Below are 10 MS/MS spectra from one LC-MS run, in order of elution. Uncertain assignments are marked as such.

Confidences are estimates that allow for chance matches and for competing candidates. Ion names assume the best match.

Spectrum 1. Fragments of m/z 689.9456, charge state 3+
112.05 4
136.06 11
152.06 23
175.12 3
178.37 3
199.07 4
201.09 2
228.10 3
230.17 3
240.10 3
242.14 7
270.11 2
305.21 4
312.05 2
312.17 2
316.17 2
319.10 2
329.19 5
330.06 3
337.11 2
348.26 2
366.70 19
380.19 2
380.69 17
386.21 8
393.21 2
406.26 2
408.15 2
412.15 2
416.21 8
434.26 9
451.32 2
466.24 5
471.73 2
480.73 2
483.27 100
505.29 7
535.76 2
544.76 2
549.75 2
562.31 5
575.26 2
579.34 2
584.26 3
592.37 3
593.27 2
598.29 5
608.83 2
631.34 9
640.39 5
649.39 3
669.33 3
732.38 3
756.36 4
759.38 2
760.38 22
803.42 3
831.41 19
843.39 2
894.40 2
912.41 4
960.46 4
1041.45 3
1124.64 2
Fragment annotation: 175.12 y1, 329.19 y3, 386.21 y4, 483.27 y5, 242.14 y5^2, 598.29 y6, 669.33 y7, 756.36 y8, 843.39 y9, 434.26 b1, 505.29 b2, 562.31 b3, 312.17 y3-NH3, 466.24 y5-NH3, 912.41 y10-H3PO4, 1041.45 y11-H3PO4, 631.34 b4-H3PO4, 760.38 b5-H3PO4, 831.41 b6-H3PO4, 960.46 b7-H3PO4, 406.26 a1, 201.09 internal-EA, 270.11 internal-DPG, 305.21 tag ion
First choice: (tmtpro)-EAGS(ph)EAES(ph)SSADPGPGR (0.90); (tmtpro)-EAGS(ph)EAESS(ph)SADPGPGR (0.10)
The fragments leave the site open.
Modifications: a TMTpro tag on the N-terminus, phosphorylation on S4 and phosphorylation on S8
Calculated monoisotopic mass: 2066.8156 Da
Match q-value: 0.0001

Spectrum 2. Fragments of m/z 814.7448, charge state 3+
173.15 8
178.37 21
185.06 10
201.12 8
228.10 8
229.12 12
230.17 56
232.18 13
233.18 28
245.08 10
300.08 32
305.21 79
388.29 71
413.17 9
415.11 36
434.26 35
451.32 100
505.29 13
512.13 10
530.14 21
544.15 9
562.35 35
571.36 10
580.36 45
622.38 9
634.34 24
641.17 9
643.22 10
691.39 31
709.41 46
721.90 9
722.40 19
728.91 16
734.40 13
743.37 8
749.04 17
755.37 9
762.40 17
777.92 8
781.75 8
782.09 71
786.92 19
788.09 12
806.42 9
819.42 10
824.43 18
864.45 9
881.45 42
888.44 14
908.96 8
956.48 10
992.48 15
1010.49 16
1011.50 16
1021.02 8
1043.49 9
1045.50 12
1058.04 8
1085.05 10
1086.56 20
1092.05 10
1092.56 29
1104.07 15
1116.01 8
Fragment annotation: 451.32 y1, 580.36 y2, 709.41 y3, 571.36 y4^2, 728.91 y7^2, 434.26 b1, 505.29 b2, 634.34 b3, 762.40 b4, 819.42 b5, 562.35 y2-H2O, 691.39 y3-H2O, 888.44 b6-H3PO4, 734.40 a4, 782.09 precursor-H3PO4^3, 305.21 tag ion
First choice: (tmtpro)-EAEQGS(ph)GEEK(tmtpro)EEK(tmtpro) (0.99)
Modifications: a TMTpro tag on the N-terminus, phosphorylation on S6, a TMTpro tag on K10 and a TMTpro tag on K13
Calculated monoisotopic mass: 2441.2145 Da
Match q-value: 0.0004

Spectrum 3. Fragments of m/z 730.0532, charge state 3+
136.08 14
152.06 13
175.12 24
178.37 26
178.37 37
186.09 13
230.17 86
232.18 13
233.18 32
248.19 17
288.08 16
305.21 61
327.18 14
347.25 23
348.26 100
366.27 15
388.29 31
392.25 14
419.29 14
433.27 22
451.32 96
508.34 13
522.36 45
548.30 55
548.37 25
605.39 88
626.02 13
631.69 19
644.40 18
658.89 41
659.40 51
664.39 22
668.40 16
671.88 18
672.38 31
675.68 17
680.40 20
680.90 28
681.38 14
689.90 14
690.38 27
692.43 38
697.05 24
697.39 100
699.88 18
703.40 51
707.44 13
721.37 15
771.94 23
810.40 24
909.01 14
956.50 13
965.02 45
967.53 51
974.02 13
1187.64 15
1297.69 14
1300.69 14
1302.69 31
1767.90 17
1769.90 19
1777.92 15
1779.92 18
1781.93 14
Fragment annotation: 451.32 y1, 508.34 y2, 605.39 y3, 692.43 y4, 644.40 y6^2, 433.27 b1, 548.30 b2, 771.94 y9-H3PO4^2, 699.88 b7-H3PO4^2, 697.39 precursor-H3PO4^3, 136.08 imm. Y, 305.21 tag ion
First choice: (tmtpro)-QDGES(ph)YK(tmtpro)SPGK(tmtpro) (0.99)
Modifications: a TMTpro tag on the N-terminus, phosphorylation on S5, a TMTpro tag on K7 and a TMTpro tag on K11
Calculated monoisotopic mass: 2187.1394 Da
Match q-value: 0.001

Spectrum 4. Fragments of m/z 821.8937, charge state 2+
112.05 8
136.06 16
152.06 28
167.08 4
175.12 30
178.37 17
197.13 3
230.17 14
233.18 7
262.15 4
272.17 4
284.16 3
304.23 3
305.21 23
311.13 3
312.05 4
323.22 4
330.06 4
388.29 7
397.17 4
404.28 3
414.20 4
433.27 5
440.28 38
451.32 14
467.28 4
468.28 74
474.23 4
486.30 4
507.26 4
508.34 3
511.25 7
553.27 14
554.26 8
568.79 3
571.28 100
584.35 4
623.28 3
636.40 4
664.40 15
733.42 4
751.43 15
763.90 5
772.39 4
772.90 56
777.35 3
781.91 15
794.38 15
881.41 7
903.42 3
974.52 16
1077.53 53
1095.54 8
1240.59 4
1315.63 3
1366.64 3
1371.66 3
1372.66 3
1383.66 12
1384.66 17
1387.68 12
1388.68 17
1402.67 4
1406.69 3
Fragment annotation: 175.12 y1, 474.23 y4, 571.28 y5, 468.28 b1, 664.40 b3, 751.43 b4, 553.27 y5-H2O, 554.26 y5-NH3, 794.38 y8-H3PO4, 881.41 y9-H3PO4, 1077.53 y11-H3PO4, 733.42 b4-H2O, 974.52 b7-H3PO4, 440.28 a1, 636.40 a3, 772.90 precursor-H3PO4^2, 197.13 internal-PV, 284.16 internal-PVS, 397.17 internal-PPSD, 305.21 tag ion
First choice: (tmtpro)-YPVSPGS(ph)PPSDR (0.99)
Modifications: a TMTpro tag on the N-terminus and phosphorylation on S7
Calculated monoisotopic mass: 1641.7724 Da

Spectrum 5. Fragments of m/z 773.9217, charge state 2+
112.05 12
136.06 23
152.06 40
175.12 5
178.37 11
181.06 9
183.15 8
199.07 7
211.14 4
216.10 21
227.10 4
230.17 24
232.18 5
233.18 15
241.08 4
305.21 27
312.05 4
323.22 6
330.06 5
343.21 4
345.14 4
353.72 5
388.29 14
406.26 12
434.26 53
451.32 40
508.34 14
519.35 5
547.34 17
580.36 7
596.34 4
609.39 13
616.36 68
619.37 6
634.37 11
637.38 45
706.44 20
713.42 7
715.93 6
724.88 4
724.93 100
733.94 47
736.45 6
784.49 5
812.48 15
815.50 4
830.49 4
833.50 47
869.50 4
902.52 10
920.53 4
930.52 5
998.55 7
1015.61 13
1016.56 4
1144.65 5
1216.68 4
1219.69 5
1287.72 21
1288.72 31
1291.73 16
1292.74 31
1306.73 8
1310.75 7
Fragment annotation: 451.32 y1, 580.36 y2, 637.38 y3, 736.45 y4, 833.50 y5, 434.26 b1, 547.34 b2, 619.37 y3-H2O, 815.50 y5-H2O, 902.52 y6-H3PO4, 1015.61 y7-H3PO4, 616.36 b3-H3PO4, 713.42 b4-H3PO4, 812.48 b5-H3PO4, 869.50 b6-H3PO4, 998.55 b7-H3PO4, 406.26 a1, 519.35 a2, 724.93 precursor-H3PO4^2, 305.21 tag ion
First choice: (tmtpro)-EIS(ph)PVGEK(tmtpro) (0.99)
Modifications: a TMTpro tag on the N-terminus, phosphorylation on S3 and a TMTpro tag on K8
Calculated monoisotopic mass: 1545.8301 Da
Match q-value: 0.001

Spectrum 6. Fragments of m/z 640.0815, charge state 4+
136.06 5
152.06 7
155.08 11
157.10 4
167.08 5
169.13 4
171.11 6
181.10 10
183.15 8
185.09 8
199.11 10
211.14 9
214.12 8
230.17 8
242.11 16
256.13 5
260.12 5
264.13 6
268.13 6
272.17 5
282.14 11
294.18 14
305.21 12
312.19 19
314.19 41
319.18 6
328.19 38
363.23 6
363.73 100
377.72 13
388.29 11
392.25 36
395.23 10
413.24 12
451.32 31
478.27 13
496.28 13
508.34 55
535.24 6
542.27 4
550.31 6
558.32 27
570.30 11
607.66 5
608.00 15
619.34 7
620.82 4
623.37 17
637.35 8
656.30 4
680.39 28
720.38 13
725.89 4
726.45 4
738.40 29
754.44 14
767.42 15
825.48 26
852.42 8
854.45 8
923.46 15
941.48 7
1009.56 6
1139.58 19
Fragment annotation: 451.32 y1, 508.34 y2, 623.37 y3, 312.19 y3^2, 680.39 y4, 767.42 y5, 854.45 y6, 941.48 y7, 1139.58 y9, 570.30 y9^2, 620.82 y10^2, 725.89 y12^2, 542.27 y19^4, 392.25 b1, 656.30 b3, 852.42 b5, 923.46 b6, 558.32 b3-H3PO4, 754.44 b5-H3PO4, 825.48 b6-H3PO4, 1009.56 b8-H3PO4, 256.13 internal-APS, 264.13 internal-PSP-H2O, 282.14 internal-PSP, 395.23 internal-PSPL, 496.28 internal-PSPLT, 305.21 tag ion
First choice: (tmtpro)-SPS(ph)PVAPSPLTPTSSSGDGK(tmtpro) (0.98)
Modifications: a TMTpro tag on the N-terminus, phosphorylation on S3 and a TMTpro tag on K20
Calculated monoisotopic mass: 2556.2970 Da
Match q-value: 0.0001

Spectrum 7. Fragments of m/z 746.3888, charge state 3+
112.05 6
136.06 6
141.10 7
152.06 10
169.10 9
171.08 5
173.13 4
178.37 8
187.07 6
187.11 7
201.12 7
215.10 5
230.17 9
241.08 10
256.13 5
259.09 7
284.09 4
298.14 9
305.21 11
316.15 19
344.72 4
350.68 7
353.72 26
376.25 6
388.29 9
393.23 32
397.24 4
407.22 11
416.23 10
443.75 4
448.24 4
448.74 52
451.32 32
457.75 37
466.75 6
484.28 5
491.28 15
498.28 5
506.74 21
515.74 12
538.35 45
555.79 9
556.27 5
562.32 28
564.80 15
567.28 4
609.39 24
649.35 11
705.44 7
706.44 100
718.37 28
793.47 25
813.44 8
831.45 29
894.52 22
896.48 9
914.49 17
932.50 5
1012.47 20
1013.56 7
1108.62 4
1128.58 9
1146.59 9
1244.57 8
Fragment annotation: 451.32 y1, 538.35 y2, 609.39 y3, 706.44 y4, 353.72 y4^2, 793.47 y5, 397.24 y5^2, 894.52 y6, 1108.62 y8, 376.25 b1, 491.28 b2, 562.32 b3, 649.35 b4, 1244.57 b9, 344.72 y4-H2O^2, 718.37 b5-H3PO4, 831.45 b6-H3PO4, 932.50 b7-H3PO4, 1012.47 b7-H2O, 1146.59 b9-H3PO4, 141.10 internal-PA-CO, 169.10 internal-PA, 173.13 internal-TV-CO, 187.07 internal-DA, 187.11 internal-VD-CO, 201.12 internal-TV, 215.10 internal-VD, 256.13 internal-SPA, 298.14 internal-TVD-H2O, 316.15 internal-TVD, 305.21 tag ion
First choice: (tmtpro)-ADASS(ph)LTVDVTSPASK(tmtpro) (0.95)
Modifications: a TMTpro tag on the N-terminus, phosphorylation on S5 and a TMTpro tag on K16
Calculated monoisotopic mass: 2236.1485 Da
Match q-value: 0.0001

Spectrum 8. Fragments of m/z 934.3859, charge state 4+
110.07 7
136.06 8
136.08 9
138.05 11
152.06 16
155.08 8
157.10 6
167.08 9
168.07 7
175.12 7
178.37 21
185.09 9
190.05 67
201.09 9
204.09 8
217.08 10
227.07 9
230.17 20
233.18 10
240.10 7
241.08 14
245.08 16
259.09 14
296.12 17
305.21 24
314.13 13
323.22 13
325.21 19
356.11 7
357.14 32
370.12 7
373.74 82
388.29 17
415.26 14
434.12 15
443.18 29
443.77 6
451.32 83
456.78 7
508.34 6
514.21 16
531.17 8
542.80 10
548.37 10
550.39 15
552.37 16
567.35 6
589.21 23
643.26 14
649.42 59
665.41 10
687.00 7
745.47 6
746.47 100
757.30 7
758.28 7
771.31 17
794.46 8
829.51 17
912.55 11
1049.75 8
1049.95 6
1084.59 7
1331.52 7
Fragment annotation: 451.32 y1, 552.37 y2, 649.42 y3, 325.21 y3^2, 746.47 y4, 373.74 y4^2, 190.05 b1, 434.12 b3, 531.17 b4, 829.51 y5-H3PO4, 415.26 y5-H3PO4^2, 370.12 b3-CH4SO, 155.08 internal-PG, 157.10 internal-PS-CO, 167.08 internal-PS-H2O, 185.09 internal-PS, 201.09 internal-EA, 217.08 internal-SE, 227.07 internal-ED-H2O, 241.08 internal-EE-H2O, 245.08 internal-ED, 259.09 internal-EE, 296.12 internal-PSE-H2O, 314.13 internal-PSE, 357.14 internal-PSGD, 443.18 internal-PSEE, 514.21 internal-PSEEA, 589.21 internal-PGMGMD, 643.26 internal-PSEEAE, 305.21 tag ion
First choice: (ac)-M(ox)EDPSEEAEQPSGDPGMGMDSVEAGDTT(ph)PPTK(tmtpro) (0.85)
Modifications: acetylation on the N-terminus, oxidation on M1, phosphorylation on T28 and a TMTpro tag on K32
Calculated monoisotopic mass: 3733.5167 Da

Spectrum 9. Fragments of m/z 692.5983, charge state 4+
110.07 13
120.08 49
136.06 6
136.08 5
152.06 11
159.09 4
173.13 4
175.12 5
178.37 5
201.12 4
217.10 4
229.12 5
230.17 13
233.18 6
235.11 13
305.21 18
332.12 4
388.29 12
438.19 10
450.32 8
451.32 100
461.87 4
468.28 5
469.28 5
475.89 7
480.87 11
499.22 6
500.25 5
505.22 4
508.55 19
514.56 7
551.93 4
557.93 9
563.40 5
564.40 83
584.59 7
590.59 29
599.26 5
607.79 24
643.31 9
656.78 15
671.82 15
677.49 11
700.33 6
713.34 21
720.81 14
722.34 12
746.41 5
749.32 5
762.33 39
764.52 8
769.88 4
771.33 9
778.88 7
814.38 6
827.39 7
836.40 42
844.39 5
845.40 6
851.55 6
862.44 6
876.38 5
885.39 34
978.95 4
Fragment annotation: 451.32 y1, 564.40 y2, 677.49 y3, 764.52 y4, 851.55 y5, 844.39 b4, 599.26 b7^2, 656.78 b8^2, 438.19 b8^3, 461.87 b9^3, 720.81 b10^2, 480.87 b10^3, 771.33 b11^2, 514.56 b11^3, 885.39 b13^2, 590.59 b13^3, 746.41 b4-H3PO4, 607.79 b8-H3PO4^2, 643.31 b9-H3PO4^2, 671.82 b10-H3PO4^2, 722.34 b11-H3PO4^2, 762.33 b11-H2O^2, 778.88 b12-H3PO4^2, 836.40 b13-H3PO4^2, 876.38 b13-H2O^2, 173.13 internal-SL-CO, 201.12 internal-SL, 217.10 internal-FS-H2O, 229.12 internal-LD, 235.11 internal-FS, 110.07 imm. H, 120.08 imm. F, 305.21 tag ion
First choice: (tmtpro)-RTS(ph)DSHEDAGTLDFSSLLK(tmtpro) (0.40); (tmtpro)-RT(ph)SDSHEDAGTLDFSSLLK(tmtpro) (0.30); (tmtpro)-RTSDS(ph)HEDAGTLDFSSLLK(tmtpro) (0.30)
The fragments leave the site open.

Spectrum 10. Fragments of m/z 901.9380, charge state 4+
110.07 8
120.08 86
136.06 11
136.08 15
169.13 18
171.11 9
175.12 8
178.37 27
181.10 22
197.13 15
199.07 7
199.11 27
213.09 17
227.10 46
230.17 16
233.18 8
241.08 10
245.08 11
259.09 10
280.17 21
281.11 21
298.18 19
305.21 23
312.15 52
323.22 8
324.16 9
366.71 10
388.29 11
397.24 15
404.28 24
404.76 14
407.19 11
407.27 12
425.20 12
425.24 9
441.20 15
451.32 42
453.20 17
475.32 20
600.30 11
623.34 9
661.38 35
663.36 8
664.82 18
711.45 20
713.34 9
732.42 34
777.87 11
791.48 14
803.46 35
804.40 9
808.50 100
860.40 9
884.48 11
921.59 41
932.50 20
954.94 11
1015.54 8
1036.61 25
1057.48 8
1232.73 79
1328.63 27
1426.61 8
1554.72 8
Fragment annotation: 175.12 y1, 711.45 y6, 808.50 y7, 404.76 y7^2, 921.59 y8, 1036.61 y9, 1232.73 y11, 404.28 b1, 475.32 b2, 661.38 b4, 732.42 b5, 803.46 b6, 932.50 b7, 791.48 y7-NH3, 1015.54 b8-H3PO4, 1426.61 b11-H3PO4, 280.17 internal-PTV-H2O, 298.18 internal-PTV, 312.15 internal-PVD, 324.16 internal-PEP, 397.24 internal-PTVV, 407.27 internal-PPLV, 425.20 internal-PEPT, 425.24 internal-PVDL, 453.20 internal-EPEP, 623.34 internal-PEPTVV, 305.21 tag ion
First choice: (tmtpro)-VAGEAAET(ph)DS(ph)EPEPEPTVVPVDLPPLVVQR (0.70); (tmtpro)-VAGEAAETDS(ph)EPEPEPT(ph)VVPVDLPPLVVQR (0.10); (tmtpro)-VAGEAAET(ph)DSEPEPEPT(ph)VVPVDLPPLVVQR (0.10)
The fragments leave the site open.

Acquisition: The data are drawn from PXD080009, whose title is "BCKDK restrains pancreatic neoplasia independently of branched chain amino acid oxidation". Sampled organism(s): Mus musculus. Sample details: material: pancreas tissue; extract: phosphopeptide enrichment (Fe-NTA). The protein sample was treated with trypsin for digestion. The peptide ions were fragmented by HCD; the mass spectrometer was Orbitrap Fusion Lumos.